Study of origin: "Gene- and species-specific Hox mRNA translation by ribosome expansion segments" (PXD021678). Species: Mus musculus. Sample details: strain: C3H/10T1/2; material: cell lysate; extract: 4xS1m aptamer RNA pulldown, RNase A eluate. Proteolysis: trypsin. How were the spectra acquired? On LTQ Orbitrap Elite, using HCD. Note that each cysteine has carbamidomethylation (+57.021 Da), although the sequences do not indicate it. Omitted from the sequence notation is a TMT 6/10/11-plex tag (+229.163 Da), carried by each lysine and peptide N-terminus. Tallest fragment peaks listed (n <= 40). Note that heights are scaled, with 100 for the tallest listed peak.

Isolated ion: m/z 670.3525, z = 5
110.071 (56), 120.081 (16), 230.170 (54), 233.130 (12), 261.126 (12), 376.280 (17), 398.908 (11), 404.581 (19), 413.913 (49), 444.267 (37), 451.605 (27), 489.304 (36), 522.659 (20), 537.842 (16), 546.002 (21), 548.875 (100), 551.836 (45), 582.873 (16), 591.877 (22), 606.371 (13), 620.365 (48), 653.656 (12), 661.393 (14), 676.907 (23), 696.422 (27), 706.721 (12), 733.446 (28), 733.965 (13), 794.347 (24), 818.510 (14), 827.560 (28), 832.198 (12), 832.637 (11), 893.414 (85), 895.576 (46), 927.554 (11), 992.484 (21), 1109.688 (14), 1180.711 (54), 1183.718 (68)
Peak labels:
893.414 → y(8)
992.484 → y(9) +V
551.836 → b(6) 2+
620.365 → b(7) 2+ +H
413.913 → b(7) 3+
676.907 → b(8) 2+ +I
451.605 → b(8) 3+
733.446 → b(9) 2+ +I
489.304 → b(9) 3+
818.510 → b(11) 2+ +VA
546.002 → b(11) 3+
233.130 → PY-CO internal
261.126 → PY internal
110.071 → imm. H
120.081 → imm. F
230.170 → cleaved tag
Possible sequences:
  TTQANKHIIVACEGNPYVPVHFDASV with a sodium ion in place of a proton (+21.982 Da); the site is not settled, possible